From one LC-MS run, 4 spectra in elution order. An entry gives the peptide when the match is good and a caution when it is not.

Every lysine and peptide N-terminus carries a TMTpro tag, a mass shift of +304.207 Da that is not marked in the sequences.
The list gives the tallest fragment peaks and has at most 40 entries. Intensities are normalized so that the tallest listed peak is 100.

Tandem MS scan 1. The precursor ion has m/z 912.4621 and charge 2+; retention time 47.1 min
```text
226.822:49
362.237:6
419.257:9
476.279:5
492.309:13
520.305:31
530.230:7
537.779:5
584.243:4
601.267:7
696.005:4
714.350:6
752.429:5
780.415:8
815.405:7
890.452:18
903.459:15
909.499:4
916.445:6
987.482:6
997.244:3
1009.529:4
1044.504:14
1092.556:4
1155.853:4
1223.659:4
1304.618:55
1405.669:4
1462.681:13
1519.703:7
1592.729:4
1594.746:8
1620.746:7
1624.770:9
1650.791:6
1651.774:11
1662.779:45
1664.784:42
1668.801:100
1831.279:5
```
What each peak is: 530.23 (y6); 601.27 (y7 +A); 714.35 (y8 +I); 815.41 (y9 +T); 916.45 (y10 +T); 987.48 (y11 +A); 1044.50 (y12 +G); 1304.62 (y14 +PY); 1405.67 (y15 +T); 1462.68 (y16 +G); 362.24 (b1 +G); 419.26 (b2 +G); 520.31 (b3 +T); 780.42 (b5 +PY); 1009.53 (b8 +GAT); 1223.66 (b10 +TI); 584.24 (y7-NH3); 1092.56 (b9-H2O); 492.31 (a3); 752.43 (a5); 903.46 (precursor-H2O²⁺)
Proposed sequence: GGTPYGATTIAGGD[Dehydrated]GSR 50%; or GGTPYGATTIAGGDGS[Dehydrated]R 35%
Same sequence; the site is what is uncertain.
Observed mass: 1822.910 Da

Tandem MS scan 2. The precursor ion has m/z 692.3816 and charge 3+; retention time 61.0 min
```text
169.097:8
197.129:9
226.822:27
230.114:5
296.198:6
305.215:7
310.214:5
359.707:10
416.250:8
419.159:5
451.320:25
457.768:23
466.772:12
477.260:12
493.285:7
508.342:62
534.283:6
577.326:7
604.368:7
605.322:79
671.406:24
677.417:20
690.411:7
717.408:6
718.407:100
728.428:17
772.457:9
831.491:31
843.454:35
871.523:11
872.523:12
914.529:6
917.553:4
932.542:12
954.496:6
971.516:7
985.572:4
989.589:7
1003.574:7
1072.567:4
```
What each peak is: 451.32 (y1 +K); 508.34 (y2 +G); 671.41 (y3 +Y); 728.43 (y4 +G); 843.45 (y5 +N[Deamidated]); 971.52 (y6 +Q); 1072.57 (y7 +T); 477.26 (b2 +GD); 534.28 (b3 +G); 605.32 (b4 +A); 718.41 (b5 +I); 831.49 (b6 +L); 932.54 (b7 +T); 1003.57 (b8 +A); 954.50 (y6-NH3); 914.53 (b7-H2O); 985.57 (b8-H2O); 577.33 (a4); 690.41 (a5); 230.11 (int. TQ); 305.22 (cleaved tag)
Proposed sequence: GDGAILTATQN[Deamidated]GYGK 99%
Mass error: +1.8 ppm
Observed mass: 2074.123 Da
Order not fixed by the main ion series: G1-D2

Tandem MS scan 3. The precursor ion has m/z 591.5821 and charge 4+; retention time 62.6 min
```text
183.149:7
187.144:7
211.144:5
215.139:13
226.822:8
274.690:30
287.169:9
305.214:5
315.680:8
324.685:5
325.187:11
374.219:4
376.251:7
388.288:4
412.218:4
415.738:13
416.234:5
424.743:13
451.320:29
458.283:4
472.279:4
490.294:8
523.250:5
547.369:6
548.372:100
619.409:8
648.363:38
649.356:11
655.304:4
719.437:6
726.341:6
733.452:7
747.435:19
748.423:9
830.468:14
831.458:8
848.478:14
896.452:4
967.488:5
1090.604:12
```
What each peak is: 451.32 (y1 +K); 548.37 (y2 +P); 274.69 (y2²⁺); 619.41 (y3 +A); 733.45 (y4 +N); 376.25 (b1 +A); 490.29 (b2 +N); 648.36 (b4 +TG); 747.44 (b5 +V); 848.48 (b6 +T); 1090.60 (b8 +LE); 472.28 (b2-H2O); 830.47 (b6-H2O); 831.46 (b6-NH3); 719.44 (a5); 183.15 (int. PI-CO); 187.14 (int. TL-CO); 211.14 (int. PI); 215.14 (int. TL); 655.30 (int. PIN[Deamidated]SQN); 305.21 (cleaved tag)
Proposed sequence: ANTGVTLEPIN[Deamidated]SQNAPK 55%; or ANTGVTLEPINSQ[Deamidated]NAPK 35%
Same sequence; the site is what is uncertain.
Observed mass: 2362.299 Da

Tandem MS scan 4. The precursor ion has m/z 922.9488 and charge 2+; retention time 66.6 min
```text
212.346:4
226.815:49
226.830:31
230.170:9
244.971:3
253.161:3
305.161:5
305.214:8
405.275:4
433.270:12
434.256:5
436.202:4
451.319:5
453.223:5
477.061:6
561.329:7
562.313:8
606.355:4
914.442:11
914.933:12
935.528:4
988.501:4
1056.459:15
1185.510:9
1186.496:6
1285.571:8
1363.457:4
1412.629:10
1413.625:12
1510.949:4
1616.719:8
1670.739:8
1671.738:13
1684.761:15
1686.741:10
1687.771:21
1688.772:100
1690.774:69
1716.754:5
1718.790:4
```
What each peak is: 453.22 (y3 +MFR); 1056.46 (y10); 1185.51 (y11 +E); 1412.63 (y13 +QV); 433.27 (b1 +Q); 561.33 (b2 +Q); 305.16 (y2-NH3); 436.20 (y3-NH3); 405.28 (a1); 914.44 (precursor-NH3²⁺); 305.21 (cleaved tag); 1413.63 (y13 isotope)
Proposed sequence: QQVEGASAMGQ[Deamidated]MFR 65%
Observed mass: 1843.883 Da

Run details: The protease used was trypsin. The mass spectrometer was Orbitrap Fusion Lumos.